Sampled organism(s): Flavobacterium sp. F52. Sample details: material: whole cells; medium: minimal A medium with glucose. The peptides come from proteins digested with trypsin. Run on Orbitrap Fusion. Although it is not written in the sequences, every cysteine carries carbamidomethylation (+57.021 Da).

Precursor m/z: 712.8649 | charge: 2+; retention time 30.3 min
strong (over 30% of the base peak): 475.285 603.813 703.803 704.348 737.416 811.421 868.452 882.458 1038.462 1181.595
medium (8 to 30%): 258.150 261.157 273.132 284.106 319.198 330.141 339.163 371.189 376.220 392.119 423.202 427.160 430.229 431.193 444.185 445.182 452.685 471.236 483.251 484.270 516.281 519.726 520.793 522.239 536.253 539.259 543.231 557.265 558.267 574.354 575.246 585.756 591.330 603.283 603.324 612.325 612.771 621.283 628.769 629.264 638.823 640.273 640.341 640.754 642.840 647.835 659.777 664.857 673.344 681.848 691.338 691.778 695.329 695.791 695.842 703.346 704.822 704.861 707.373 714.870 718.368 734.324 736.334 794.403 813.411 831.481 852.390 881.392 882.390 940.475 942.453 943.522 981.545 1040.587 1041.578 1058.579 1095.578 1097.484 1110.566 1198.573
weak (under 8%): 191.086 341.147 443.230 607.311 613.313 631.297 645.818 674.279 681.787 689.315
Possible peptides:
1. NSQNLMYVVGATK: 99%
Mods: none
Formula: C61H101N17O20S
Cleavages seen: 9 of 12
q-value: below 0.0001
Source protein: Orotidine 5'-phosphate decarboxylase (pyrF, A0AAI8GAS0)
Precursor neutral mass: 1423.715 Da
Peaks accounted for:
mz,ion
319.198,y3
330.141,b3
376.220,y4
427.160,b4-NH3
444.185,b4
475.285,y5
522.239,internal NLMY
539.259,b5-H2O
557.265,b5
574.354,y6
603.324,y11-H2O++
603.813,y11-NH3++
612.325,y11++
704.348,parent-NH3++
737.416,y7
868.452,y8
981.545,y9
1095.578,y10
Likely interfering peptide: MIADIAPAHISMR (2+, m/z 713.37): b4 431.193, y7 811.421, y8 882.458, y10 1110.566